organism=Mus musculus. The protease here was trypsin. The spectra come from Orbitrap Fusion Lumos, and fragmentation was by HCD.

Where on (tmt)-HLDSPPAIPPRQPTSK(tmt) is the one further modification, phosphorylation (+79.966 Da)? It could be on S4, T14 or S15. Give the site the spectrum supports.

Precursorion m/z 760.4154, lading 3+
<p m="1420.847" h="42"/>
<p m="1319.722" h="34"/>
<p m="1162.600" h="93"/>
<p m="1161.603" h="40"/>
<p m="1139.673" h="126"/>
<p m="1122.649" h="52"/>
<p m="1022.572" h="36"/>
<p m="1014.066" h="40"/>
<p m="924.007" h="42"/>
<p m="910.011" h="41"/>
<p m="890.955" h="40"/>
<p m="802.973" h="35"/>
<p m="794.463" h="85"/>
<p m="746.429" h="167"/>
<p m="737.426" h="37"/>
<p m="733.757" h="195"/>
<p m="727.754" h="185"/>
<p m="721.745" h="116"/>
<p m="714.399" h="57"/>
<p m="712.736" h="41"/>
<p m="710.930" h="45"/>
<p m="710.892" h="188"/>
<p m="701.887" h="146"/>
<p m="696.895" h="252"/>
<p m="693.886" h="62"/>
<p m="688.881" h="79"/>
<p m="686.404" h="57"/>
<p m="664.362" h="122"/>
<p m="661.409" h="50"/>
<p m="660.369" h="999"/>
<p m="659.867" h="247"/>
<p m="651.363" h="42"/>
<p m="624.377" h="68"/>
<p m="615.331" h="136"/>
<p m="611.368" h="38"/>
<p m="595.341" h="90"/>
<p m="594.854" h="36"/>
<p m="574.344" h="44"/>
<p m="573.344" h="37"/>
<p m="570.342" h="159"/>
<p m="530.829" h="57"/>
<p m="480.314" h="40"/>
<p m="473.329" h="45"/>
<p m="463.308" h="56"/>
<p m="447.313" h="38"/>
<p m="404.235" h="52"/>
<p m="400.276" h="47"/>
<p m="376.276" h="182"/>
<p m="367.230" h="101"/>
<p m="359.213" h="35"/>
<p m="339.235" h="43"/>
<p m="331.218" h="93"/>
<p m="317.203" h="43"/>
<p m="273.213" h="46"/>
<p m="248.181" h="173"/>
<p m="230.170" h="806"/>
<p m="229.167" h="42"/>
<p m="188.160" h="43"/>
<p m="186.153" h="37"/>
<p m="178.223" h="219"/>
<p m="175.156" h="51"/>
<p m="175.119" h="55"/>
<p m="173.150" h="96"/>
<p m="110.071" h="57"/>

The modification sits at S4, so the peptide is (tmt)-HLDS(ph)PPAIPPRQPTSK(tmt). Take y8^2 at 570.342, y4 at 661.409 and y8 at 1139.673: this evidence fits S4 and not T14. The fragment evidence, y2 at 463.308, y8^2 at 570.342 and y8 at 1139.673, agrees with S4 but not with S15.

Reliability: 0.99
Fragment assignments: H immonium = 110.071 | tag ion = 230.170 | a1 = 339.235 | b1 = 367.230 | y1 = 376.276 | y2 = 463.308 | b2 = 480.314 | y8^2 = 570.342 | int. PPAIPP = 573.344 | b3 = 595.341 | y4 = 661.409 | b4-H3PO4 = 664.362 | y11^2 = 710.930 | precursor-H3PO4^3 = 727.754 | y8-NH3 = 1122.649 | y8 = 1139.673 | y11 = 1420.847